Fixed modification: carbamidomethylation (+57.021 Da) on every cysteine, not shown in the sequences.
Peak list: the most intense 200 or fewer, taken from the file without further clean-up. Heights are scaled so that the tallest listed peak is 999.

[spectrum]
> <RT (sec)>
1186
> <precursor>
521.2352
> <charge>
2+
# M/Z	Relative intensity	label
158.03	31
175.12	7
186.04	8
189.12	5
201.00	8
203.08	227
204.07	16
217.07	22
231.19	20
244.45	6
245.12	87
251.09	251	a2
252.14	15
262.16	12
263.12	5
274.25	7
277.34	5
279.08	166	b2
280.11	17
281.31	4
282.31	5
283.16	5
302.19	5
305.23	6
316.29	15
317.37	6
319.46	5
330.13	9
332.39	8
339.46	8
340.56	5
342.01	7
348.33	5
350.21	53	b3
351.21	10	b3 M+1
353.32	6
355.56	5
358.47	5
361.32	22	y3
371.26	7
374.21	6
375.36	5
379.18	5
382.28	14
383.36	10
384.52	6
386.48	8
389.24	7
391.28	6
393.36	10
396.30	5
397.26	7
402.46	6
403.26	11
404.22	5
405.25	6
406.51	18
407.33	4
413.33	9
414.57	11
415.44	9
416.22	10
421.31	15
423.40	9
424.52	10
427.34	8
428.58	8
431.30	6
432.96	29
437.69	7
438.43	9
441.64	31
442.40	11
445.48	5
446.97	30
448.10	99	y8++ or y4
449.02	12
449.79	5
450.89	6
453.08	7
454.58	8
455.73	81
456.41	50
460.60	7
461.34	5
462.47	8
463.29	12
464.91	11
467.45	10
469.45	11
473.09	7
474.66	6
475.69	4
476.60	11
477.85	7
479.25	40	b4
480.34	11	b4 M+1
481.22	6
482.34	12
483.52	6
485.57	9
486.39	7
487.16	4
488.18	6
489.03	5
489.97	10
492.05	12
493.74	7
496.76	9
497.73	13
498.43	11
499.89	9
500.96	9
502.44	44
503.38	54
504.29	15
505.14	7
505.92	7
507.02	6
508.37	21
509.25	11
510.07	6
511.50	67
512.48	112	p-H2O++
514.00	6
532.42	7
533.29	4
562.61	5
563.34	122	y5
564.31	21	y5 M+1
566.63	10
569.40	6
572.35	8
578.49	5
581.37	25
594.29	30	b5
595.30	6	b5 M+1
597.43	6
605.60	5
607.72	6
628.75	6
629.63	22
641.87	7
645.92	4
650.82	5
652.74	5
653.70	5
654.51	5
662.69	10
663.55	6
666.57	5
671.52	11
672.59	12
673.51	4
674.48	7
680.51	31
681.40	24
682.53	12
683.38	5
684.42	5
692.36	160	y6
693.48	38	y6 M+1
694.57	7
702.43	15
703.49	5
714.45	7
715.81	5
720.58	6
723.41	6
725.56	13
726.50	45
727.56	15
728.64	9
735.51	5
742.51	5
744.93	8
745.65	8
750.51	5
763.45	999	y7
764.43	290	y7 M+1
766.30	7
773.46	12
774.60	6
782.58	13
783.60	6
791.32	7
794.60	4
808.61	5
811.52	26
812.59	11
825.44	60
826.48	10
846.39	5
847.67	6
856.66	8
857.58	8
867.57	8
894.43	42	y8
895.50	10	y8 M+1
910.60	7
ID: FMAEDSSVR (near certain, 99%)
Molecular formula: C43H68N12O16S
Calculated monoisotopic mass: 1040.4597 Da
Matched intensity: 52%
Cleavages seen: 6 of 8
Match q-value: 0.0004
From protein: Surfactin synthase subunit 2 (srfAB, Q04747)
Organism: Bacillus subtilis

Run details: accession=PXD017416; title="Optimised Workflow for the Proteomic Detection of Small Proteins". The biological material was derived from Bacillus subtilis subsp. subtilis str. 168. Cells sonicated; optional small-protein enrichment on 8.5 nm pore styrene-divinylbenzene resin; TCEP/iodoacetamide; digestion with trypsin, Lys-C or Arg-C (RapiGest in main experiment); C18 tips; nanoLC C18 20 cm; top20 CID on Orbitrap Elite or top10 HCD on Q Exactive. Experimental condition: strain: 168 trp+; material: cells (intracellular proteins); extract: Arg-C digest; method: LTQ Orbitrap Elite, CID. The protease here was trypsin. Frag. method: CID. Fragments were measured at unit resolution, so match them within 0.5 m/z.